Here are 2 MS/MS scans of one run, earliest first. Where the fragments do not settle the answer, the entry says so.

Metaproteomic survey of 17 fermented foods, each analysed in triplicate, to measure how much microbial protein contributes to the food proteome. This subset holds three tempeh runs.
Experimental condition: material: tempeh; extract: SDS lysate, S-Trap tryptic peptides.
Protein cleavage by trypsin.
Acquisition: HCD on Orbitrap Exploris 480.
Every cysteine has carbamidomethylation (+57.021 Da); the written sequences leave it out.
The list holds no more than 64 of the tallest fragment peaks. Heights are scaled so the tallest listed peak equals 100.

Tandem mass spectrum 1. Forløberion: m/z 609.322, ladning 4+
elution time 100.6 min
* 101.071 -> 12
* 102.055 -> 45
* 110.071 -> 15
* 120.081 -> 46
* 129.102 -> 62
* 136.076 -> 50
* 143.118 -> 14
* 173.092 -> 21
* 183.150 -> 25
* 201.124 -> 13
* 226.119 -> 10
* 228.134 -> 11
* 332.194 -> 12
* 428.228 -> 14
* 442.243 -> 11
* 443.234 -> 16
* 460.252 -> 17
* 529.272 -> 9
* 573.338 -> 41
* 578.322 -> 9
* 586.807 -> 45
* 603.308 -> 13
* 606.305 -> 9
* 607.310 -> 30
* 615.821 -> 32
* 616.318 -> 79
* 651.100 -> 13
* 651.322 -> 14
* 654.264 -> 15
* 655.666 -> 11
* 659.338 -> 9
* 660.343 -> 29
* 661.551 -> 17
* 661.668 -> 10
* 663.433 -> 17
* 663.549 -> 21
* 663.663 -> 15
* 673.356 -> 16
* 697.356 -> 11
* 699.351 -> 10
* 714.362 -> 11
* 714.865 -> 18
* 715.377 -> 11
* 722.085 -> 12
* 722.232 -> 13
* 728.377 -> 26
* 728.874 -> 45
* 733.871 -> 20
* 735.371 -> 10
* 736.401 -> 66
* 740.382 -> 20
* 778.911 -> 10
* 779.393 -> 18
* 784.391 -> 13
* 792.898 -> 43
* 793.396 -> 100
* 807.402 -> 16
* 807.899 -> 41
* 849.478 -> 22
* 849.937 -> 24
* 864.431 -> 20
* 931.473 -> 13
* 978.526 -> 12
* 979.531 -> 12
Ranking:
1. NALRRPSYTN[+0.9840]GPQEIYIQQGK: 75%
2. N[+0.9840]ALRRPSYTNGPQEIYIQQGK: 10%
3. none of these: 15%
Localization is not certain.
Matched peaks (best match): imm Q = 101.071, imm E = 102.055, y1-H2O+ = 129.102, imm Y = 136.076, y3+ = 332.194, y4-H2O+ = 442.243, y4-NH3+ = 443.234, y4+ = 460.252, b14+++ = 529.272, y5+ = 573.338, b11-H2O++ = 607.310, b11++ = 616.318, b13++ = 728.874, y6+ = 736.401, b14-H2O++ = 784.391, b14++ = 793.396, y7+ = 849.478, b15++ = 849.937, b16++ = 931.473, y8+ = 978.526, y8+ M+1 = 979.531

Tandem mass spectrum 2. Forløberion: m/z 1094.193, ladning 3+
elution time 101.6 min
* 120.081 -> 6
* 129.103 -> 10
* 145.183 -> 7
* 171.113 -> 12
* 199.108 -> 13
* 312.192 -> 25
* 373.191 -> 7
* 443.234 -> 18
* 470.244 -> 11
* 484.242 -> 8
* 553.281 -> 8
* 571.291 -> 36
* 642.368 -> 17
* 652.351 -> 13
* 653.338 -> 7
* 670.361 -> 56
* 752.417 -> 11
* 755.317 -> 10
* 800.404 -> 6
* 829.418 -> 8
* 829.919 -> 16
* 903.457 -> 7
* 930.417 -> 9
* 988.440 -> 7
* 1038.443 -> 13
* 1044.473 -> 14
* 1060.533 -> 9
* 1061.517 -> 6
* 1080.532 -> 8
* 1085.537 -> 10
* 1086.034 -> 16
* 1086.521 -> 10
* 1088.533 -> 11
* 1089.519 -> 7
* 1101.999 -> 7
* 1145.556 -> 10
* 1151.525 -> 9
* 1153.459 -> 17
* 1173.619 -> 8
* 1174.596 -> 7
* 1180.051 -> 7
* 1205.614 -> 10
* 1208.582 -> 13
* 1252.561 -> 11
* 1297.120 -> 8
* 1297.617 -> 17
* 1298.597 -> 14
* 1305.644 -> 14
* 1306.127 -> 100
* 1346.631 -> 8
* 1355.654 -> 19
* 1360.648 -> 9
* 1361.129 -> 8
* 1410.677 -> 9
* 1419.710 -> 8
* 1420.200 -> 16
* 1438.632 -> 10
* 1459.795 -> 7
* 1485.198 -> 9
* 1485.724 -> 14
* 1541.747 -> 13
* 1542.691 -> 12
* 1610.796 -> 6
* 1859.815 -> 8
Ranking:
1. TPLMQVPVLVDLN[+0.9840]GNHLWVN[+0.9840]CEQHYSSK: 85%
2. none of these: 15%
Mods: deamidation on N13 and deamidation on N20; Elemental formula: C145H222N38O45S2; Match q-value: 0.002
Matched peaks: y1-H2O+ = 129.103, a2+ = 171.113, b2+ = 199.108, b3+ = 312.192, internal LMQ = 373.191, b4+ = 443.234, internal PLMQ = 470.244, y4+ = 484.242, b5-H2O+ = 553.281, b5+ = 571.291, a6+ = 642.368, b6-H2O+ = 652.351, b6-NH3+ = 653.338, b6+ = 670.361, y15++ = 930.417, y8+ = 1038.443, y17++ = 1044.473, precursor-NH3+++ = 1088.533, y18++ = 1101.999, y19++ = 1151.525, y9+ = 1153.459, y22-H2O++ = 1297.120, y22-NH3++ = 1297.617, y22++ = 1306.127, y23-H2O++ = 1346.631, y23++ = 1355.654, y24-H2O++ = 1410.677, y25++ = 1485.198, y26++ = 1541.747, y15+ = 1859.815